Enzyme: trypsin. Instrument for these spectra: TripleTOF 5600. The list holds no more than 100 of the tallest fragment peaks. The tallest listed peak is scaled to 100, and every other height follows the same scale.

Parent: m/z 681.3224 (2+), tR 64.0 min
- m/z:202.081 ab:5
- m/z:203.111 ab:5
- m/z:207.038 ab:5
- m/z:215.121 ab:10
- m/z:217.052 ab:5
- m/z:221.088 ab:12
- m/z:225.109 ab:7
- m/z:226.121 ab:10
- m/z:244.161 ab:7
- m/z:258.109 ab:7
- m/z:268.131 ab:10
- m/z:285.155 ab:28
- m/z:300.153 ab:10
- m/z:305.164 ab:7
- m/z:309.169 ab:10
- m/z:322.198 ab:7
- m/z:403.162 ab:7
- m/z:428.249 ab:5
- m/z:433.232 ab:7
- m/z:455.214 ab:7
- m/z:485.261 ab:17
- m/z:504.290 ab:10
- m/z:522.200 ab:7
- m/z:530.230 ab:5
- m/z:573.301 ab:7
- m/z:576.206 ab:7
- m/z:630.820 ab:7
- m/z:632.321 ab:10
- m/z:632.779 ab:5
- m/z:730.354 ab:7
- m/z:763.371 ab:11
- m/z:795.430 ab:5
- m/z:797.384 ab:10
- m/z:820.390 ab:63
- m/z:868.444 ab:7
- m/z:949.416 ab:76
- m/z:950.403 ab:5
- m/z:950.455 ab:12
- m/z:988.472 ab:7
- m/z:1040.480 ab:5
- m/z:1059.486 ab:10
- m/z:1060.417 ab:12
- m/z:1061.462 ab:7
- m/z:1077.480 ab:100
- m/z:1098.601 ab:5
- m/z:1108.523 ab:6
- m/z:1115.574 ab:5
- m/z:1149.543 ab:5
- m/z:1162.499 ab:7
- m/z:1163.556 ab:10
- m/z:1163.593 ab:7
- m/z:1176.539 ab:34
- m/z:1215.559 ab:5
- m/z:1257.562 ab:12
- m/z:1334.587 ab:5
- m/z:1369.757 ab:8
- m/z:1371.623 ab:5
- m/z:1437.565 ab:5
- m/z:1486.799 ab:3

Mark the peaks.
[(632.321, "y4"), (763.371, "y5"), (820.390, "y6"), (949.416, "y7"), (1077.480, "y8"), (1176.539, "y9"), (285.155, "b3"), (305.164, "y2-NH3"), (1059.486, "y8-H2O"), (530.230, "y8-H2O++"), (268.131, "b3-NH3"), (258.109, "internal QE")]

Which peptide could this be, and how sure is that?
NAVQEGMFYFR
Probability: 99%
Alternatives: none

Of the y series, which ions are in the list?
y4, y5, y6, y7, y8 and y9.

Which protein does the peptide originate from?
Glutamate--cysteine ligase (GSONMT00065033001, A0A060W7X0), residues 525 to 535; number of other genes with the same peptide: 9.

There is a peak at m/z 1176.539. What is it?
Ion: y9. m/z: 1176.539. Corresponds to the last 9 residues (VQEGMFYFR), charge 1+.